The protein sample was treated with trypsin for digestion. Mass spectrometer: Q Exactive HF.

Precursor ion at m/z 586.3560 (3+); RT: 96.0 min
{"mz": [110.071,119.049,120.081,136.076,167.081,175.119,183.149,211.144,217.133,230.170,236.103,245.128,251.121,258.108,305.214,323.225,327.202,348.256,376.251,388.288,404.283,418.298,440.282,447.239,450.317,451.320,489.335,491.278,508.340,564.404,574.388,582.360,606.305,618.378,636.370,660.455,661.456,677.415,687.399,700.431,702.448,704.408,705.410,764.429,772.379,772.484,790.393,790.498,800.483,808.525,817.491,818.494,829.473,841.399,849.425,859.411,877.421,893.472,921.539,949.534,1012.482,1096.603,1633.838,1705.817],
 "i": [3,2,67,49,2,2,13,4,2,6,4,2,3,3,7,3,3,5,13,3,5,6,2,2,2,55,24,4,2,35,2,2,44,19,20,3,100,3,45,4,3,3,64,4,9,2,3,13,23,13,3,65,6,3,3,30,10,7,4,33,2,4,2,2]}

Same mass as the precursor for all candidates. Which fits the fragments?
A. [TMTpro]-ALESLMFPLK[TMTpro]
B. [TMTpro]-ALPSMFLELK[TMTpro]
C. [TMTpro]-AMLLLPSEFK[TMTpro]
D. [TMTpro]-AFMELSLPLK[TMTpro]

A, namely [TMTpro]-ALESLMFPLK[TMTpro]. b and y ions that find a matching peak: 11 for A, 4 for B, 2 for C and 5 for D.

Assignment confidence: confident
Assignments: y1 +K[TMTpro] = 451.320, y2 +L = 564.404, y3 +P = 661.456, y4 +F = 808.525, b1 +[TMTpro]-A = 376.251, b2 +L = 489.335, b3 +E = 618.378, b4 +S = 705.410, b5 +L = 818.494, b6 +M = 949.534, b7 +F = 1096.603, b4-H2O = 687.399, b5-H2O = 800.483, a1 = 348.256, a4 = 677.415, a5 = 790.498, a6 = 921.539, PL-CO internal = 183.149, PL internal = 211.144, FP-CO internal = 217.133, FP internal = 245.128, immonium F = 120.081, tag ion = 305.214